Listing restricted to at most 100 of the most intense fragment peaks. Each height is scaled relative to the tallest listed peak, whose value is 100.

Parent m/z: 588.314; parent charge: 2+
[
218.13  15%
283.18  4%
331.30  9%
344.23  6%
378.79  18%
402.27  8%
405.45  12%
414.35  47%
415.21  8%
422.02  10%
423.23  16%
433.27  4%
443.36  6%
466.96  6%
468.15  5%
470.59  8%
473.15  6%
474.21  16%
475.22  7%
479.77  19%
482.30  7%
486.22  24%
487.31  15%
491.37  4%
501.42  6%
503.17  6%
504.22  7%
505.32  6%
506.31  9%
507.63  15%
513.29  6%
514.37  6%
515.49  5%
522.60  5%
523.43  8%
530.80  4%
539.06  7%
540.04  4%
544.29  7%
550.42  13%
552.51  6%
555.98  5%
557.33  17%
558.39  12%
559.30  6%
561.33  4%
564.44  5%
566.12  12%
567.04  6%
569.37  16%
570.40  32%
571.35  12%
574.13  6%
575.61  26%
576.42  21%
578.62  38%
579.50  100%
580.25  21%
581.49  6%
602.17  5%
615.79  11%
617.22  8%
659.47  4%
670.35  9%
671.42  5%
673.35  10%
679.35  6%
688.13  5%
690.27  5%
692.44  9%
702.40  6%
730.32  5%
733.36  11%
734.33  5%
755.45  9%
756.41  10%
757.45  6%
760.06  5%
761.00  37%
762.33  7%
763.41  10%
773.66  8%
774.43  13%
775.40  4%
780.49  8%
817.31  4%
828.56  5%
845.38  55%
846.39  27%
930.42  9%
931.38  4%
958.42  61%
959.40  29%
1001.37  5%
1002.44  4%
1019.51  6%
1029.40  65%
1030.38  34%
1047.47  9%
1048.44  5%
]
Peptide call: RMGEQATALAK
Est. probability: 0.99
Lower-ranked matches: none found
Modified residues: none
Monoisotopic mass: 1174.6128 Da
Explained intensity: 42%
Bond coverage: 8 of 10
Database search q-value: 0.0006
Neutral mass: 1174.613 Da
Order not shown by the fragments: M2-E4
Assignments: 218.13 is y2, 331.30 is y3, 402.27 is y4, 423.23 is b8^2+, 474.21 is b4, 475.22 is b4 13C, 479.77 is b9^2+, 557.33 is y6-NH3, 579.50 is precursor-H2O^2+, 602.17 is b5, 673.35 is b6, 702.40 is y7, 756.41 is b7-H2O, 774.43 is b7, 775.40 is b7 13C, 845.38 is b8, 846.39 is b8 13C, 930.42 is a9, 958.42 is b9, 959.40 is b9 13C, 1019.51 is y10, 1029.40 is b10, 1030.38 is b10 13C

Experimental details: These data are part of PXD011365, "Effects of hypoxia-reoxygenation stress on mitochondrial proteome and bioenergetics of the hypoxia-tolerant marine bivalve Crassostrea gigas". The material is from Magallana gigas. Recorded for this sample: material: gill mitochondria; extract: phosphoprotein-enriched mitochondrial proteins. Digestion: trypsin. The fragment scans are low resolution (about ±0.5 m/z).